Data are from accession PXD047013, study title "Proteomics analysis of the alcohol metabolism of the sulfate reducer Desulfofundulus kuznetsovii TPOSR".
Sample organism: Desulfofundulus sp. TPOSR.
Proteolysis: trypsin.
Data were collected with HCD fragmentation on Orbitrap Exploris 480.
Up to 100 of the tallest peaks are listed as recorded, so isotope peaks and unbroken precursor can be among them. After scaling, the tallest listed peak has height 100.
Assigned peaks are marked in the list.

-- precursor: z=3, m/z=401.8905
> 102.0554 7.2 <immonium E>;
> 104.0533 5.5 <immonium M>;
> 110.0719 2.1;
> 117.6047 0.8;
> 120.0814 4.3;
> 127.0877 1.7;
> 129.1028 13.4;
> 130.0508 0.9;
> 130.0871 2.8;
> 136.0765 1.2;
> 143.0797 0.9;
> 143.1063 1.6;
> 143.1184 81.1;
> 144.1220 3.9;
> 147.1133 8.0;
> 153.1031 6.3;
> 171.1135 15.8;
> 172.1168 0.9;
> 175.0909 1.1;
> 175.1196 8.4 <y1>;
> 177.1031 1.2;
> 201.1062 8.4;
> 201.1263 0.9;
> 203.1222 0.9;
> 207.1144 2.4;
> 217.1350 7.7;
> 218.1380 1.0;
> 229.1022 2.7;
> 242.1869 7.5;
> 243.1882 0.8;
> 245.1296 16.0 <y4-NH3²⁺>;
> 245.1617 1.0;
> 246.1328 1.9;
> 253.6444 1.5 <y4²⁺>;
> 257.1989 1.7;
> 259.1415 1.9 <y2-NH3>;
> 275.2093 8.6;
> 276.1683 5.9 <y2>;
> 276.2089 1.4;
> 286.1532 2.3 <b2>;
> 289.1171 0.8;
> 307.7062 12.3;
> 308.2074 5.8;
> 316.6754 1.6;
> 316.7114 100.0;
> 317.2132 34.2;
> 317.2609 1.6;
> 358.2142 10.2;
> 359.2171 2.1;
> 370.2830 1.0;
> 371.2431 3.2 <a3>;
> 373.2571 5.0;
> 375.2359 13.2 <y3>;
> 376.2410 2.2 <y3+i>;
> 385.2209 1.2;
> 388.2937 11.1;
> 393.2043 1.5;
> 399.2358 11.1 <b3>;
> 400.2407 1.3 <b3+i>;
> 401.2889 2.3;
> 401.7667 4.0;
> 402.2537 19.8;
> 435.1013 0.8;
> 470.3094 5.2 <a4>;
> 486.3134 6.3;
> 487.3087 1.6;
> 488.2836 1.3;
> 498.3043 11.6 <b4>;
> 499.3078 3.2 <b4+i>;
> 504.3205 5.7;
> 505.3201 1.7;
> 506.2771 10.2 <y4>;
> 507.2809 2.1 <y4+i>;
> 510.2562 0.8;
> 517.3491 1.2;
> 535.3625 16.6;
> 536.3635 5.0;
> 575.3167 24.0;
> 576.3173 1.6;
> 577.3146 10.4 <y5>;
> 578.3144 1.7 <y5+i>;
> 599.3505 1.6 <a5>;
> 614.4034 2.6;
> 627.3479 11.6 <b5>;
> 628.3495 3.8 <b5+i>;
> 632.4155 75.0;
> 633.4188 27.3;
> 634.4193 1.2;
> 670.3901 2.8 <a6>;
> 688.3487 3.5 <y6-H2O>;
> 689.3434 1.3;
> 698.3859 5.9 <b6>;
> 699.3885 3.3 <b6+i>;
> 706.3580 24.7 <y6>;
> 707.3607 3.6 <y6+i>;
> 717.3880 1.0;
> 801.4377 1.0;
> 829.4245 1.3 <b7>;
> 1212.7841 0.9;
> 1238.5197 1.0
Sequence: RELVEAMVTR
Probability correct: 99%
Molecular formula: C50H90N16O16S
From protein: ATP-binding protein (SAMN02745219_01082, A0A1M6E0A6)
Location: 697-706